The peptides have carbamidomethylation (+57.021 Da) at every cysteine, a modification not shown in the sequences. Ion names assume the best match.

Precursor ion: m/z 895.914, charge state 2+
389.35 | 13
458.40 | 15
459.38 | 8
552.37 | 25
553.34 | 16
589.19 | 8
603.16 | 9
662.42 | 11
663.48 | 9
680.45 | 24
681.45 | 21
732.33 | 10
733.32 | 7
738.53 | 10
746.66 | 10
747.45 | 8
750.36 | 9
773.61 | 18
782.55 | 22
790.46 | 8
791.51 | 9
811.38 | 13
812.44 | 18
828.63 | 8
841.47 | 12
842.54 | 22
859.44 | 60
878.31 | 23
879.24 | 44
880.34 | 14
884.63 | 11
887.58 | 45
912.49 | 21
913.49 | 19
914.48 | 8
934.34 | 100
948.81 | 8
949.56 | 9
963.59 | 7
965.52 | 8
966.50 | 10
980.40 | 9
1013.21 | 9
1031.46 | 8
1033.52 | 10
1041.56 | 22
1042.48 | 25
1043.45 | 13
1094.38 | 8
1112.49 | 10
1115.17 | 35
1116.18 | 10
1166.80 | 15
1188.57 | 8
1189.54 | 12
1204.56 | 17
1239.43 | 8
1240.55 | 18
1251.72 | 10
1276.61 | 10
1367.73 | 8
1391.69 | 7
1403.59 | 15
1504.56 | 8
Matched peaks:
- 879.24: b8+
- 552.37: y4+
- 680.45: y5+
- 1041.56: y8+
- 912.49: y7+
- 880.34: b8+ isotope
- 389.35: y3+
- 811.38: y6+
- 662.42: y5-H2O+
- 746.66: y12++
- 732.33: b7-H2O+
- 980.40: b9+
- 750.36: b7+
- 1188.57: y9+
- 1239.43: b11+
Call: DLATDSFETMQYTLR
Assignment confidence: 99%
Modified residues: none | Molecular formula: C77H119N19O28S | Calculated mass: 1789.8193 Da | Matched intensity: 23% | Cleavages seen: 8 of 14 | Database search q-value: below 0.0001 | Observed mass: 1789.813 Da

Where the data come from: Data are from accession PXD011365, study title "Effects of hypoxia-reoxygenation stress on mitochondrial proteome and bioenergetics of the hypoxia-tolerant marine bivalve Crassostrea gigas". Sample organism: Magallana gigas. Conditions of this sample: material: gill mitochondria; extract: phosphoprotein-enriched mitochondrial proteins. Digestion was done with trypsin. Fragment m/z values are accurate only to about 0.5.